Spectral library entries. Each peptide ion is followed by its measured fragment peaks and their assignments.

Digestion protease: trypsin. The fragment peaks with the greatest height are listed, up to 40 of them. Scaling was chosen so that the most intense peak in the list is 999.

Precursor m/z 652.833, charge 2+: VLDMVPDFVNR
- [219.075,29]
- [328.179,343] b3
- [346.136,48]
- [360.152,27] int PDF
- [360.161,20]
- [374.192,17] y6++
- [382.224,14]
- [383.228,60]
- [423.722,27] y7++
- [431.227,159] a4
- [445.210,17]
- [459.221,220] b4
- [477.227,27]
- [482.297,15]
- [512.274,13]
- [512.292,17]
- [513.265,14]
- [530.293,94] a5
- [535.292,84] y4
- [536.278,13]
- [558.290,170] b5
- [559.275,29]
- [590.289,17]
- [603.799,18]
- [619.338,15]
- [620.589,27]
- [630.314,15]
- [650.325,38] y5
- [689.039,16]
- [709.705,22]
- [716.397,14]
- [747.374,999] y6
- [784.399,29]
- [828.388,25]
- [846.438,55] y7
- [848.889,18]
- [853.393,15]
- [924.979,16]
- [977.485,71] y8
- [1092.514,132] y9
How sure: 99%

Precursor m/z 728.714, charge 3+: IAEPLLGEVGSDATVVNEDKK
- [286.174,25] a3
- [314.168,107] b3
- [324.221,35]
- [411.217,27] b4
- [459.188,15]
- [467.256,20]
- [496.308,13] a5
- [502.269,14] y9++
- [510.284,55]
- [524.306,102] b5
- [608.794,24]
- [609.351,24]
- [625.019,13]
- [633.319,72] y5
- [637.378,20]
- [637.388,92] b6
- [661.667,19]
- [681.347,48] y13++
- [695.406,29]
- [710.352,25]
- [732.386,78] y6
- [746.694,13]
- [831.448,28] y7
- [831.474,19]
- [834.861,14]
- [868.428,26]
- [927.502,13]
- [932.510,13] y8
- [933.490,14]
- [991.502,30] y19-H2O++
- [1262.613,95] y12
- [1547.745,378] y15
- [1660.832,235] y16
- [1773.914,64] y17
- [1870.966,999] y18
- [2000.003,185] y19
- [2005.054,24]
- [2071.044,74] y20
- [2166.113,52]
- [2184.114,137] prec
How sure: 99%

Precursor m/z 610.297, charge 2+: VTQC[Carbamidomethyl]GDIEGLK
- [240.080,52]
- [289.087,78]
- [311.170,138] b3-H2O
- [317.213,187] y3
- [330.154,73]
- [330.162,60]
- [396.191,79]
- [429.230,128] y4-NH3
- [444.108,143]
- [446.255,276] y4
- [461.212,103] a4
- [489.199,71] b4
- [510.237,631] y9++
- [543.737,51]
- [552.246,143] y10-NH3++
- [557.286,51]
- [560.763,667] y10++
- [562.191,100]
- [579.312,53]
- [580.270,134]
- [601.292,317] prec-H2O++
- [631.334,93]
- [674.365,65] y6
- [685.275,51]
- [731.389,962] y7
- [732.408,104]
- [743.264,145]
- [791.349,60]
- [791.370,75]
- [792.372,120]
- [890.421,191]
- [890.434,60]
- [891.422,999] y8
- [891.456,51]
- [1001.457,867] y9-H2O
- [1002.478,62]
- [1019.475,331] y9
- [1102.511,367] y10-H2O
- [1130.515,59]
- [1219.593,448] prec
How sure: 99%